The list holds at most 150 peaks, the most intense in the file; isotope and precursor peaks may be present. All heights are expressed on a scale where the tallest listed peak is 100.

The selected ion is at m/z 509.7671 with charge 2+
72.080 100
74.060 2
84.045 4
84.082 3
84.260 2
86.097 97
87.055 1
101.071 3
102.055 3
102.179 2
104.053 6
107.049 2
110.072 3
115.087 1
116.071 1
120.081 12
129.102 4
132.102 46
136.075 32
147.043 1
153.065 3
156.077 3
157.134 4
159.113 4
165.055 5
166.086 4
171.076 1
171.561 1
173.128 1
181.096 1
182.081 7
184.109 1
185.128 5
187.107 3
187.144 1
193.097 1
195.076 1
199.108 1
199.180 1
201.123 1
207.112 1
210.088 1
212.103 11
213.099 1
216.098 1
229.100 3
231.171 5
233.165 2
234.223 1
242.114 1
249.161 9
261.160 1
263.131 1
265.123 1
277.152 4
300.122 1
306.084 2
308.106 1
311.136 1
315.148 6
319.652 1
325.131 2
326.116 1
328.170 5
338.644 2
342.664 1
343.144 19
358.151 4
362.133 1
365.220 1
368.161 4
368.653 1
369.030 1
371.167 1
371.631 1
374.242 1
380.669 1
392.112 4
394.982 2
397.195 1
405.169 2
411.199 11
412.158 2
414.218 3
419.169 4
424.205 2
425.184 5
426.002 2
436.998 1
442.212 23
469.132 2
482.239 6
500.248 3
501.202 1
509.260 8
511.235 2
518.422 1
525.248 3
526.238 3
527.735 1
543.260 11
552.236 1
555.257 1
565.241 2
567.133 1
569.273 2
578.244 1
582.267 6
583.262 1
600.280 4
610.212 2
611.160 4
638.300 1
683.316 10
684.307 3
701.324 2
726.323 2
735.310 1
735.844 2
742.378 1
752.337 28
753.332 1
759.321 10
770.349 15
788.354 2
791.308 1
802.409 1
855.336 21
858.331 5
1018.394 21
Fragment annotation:
72.08: Imm-V
86.10: Imm-L/I
132.10: y1+
442.21: b4+
343.14: b3+
770.35: b8-H2O+
212.10: b2+
543.26: b5+
683.32: b7-H2O+
582.27: b6-H2O+
104.05: Imm-M
315.15: a3+
425.18: b4-NH3+
231.17: y2+
328.17: int PMV
600.28: b6+
159.11: int SV-CO
525.25: b5-H2O+
229.10: int PM
526.24: b5-NH3+
684.31: b7-NH3+
187.11: int SV
414.22: a4+
325.13: b3-H2O+
74.06: Imm-T
424.21: b4-H2O+
701.32: b7+
788.35: b8+
326.12: b3-NH3+
87.06: a1+
173.13: int VT-CO
201.12: int VT
184.11: a2+
195.08: b2-NH3+
Call: NPMVTGTSVL
Match confidence: 99%
Could also be: none
Calculated monoisotopic mass: 1017.5165 Da
Explained intensity: 56%
Cleavages seen: 8 of 9
Source protein: Proteasome subunit beta type-4 (PSMB4, P28070)
Protein positions: 48-57
Organism: Homo sapiens
Order not fixed by the main ion series: N1-P2

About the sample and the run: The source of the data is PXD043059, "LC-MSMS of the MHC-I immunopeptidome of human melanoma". This one is from Homo sapiens. The sample: extract: MHC class I immunoprecipitated peptides. Enzyme: none (no digestion step). Source instrument: orbitrap.